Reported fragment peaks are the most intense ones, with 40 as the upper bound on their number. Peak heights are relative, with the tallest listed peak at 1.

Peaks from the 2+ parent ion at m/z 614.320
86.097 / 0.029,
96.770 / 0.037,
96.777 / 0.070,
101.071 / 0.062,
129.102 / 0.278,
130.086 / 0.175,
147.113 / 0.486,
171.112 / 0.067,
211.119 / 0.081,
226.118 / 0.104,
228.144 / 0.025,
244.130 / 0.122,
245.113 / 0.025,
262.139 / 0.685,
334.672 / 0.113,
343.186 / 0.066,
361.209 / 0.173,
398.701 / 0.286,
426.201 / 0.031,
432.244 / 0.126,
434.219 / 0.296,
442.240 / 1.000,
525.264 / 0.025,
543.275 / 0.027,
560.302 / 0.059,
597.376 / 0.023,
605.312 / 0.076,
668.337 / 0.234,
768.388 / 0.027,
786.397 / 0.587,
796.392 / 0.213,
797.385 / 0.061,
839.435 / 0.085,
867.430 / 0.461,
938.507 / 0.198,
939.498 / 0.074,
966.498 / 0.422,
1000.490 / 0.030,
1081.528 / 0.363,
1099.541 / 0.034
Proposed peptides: {"ARVDPEQAVDK": "99%"}
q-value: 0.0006
Ions assigned: 442.240 = b4; 262.139 = y2; 786.397 = y7; 147.113 = y1; 867.430 = b8; 966.498 = b9; 1081.528 = b10; 434.219 = b8^2+; 398.701 = b7^2+; 129.102 = y1-H2O; 668.337 = b6; 796.392 = b7; 938.507 = a9; 130.086 = y1-NH3; 361.209 = y3; 432.244 = y4; 244.130 = y2-H2O; 334.672 = b6^2+; 839.435 = a8; 211.119 = b2-NH3; 605.312 = prec-H2O^2+; 171.112 = int AV; 101.071 = Imm-Q; 560.302 = y5; 1000.490 = y9; 543.275 = y5-NH3; 768.388 = y7-H2O; 228.144 = b2; 525.264 = int PEQAV; 245.113 = y2-NH3

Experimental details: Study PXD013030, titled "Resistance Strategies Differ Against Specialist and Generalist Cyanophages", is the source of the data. Sample details: organism: Synechococcus; treatment: cyanophage infection. Digestion was done with trypsin. Instrument: Q Exactive, HCD.